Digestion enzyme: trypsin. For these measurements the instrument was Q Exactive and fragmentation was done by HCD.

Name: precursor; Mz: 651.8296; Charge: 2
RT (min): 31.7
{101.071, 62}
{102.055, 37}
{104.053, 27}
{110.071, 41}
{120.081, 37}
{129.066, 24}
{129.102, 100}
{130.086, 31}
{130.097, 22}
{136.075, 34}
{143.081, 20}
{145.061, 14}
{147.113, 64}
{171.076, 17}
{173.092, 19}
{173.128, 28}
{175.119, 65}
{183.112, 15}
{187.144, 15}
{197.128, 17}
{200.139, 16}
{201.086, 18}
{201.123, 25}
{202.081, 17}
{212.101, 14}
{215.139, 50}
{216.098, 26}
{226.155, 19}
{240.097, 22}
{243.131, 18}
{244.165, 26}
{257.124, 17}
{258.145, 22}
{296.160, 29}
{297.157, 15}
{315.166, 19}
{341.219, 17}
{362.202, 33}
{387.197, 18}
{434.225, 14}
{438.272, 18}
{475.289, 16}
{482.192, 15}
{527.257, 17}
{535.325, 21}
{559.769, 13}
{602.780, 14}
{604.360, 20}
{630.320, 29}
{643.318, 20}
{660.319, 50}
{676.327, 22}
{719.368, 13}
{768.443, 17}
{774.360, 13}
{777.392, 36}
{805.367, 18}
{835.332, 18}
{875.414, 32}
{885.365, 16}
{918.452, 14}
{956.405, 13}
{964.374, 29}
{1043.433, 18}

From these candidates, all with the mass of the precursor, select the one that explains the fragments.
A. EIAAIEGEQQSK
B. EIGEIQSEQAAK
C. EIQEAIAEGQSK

A, that is, EIAAIEGEQQSK. Totals of matched b and y ions: 6 for A, 2 for B and 3 for C.

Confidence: 98%
Peak assignments: Q immonium at 101.071, a1 at 102.055, y1-18 at 129.102, y1-17 at 130.086, y1 at 147.113, a2 at 215.139, b2 at 243.131, b3-18 at 296.160, y3 at 362.202, parent-17^2 at 643.318, y6 at 676.327, y7 at 805.367, y8 at 918.452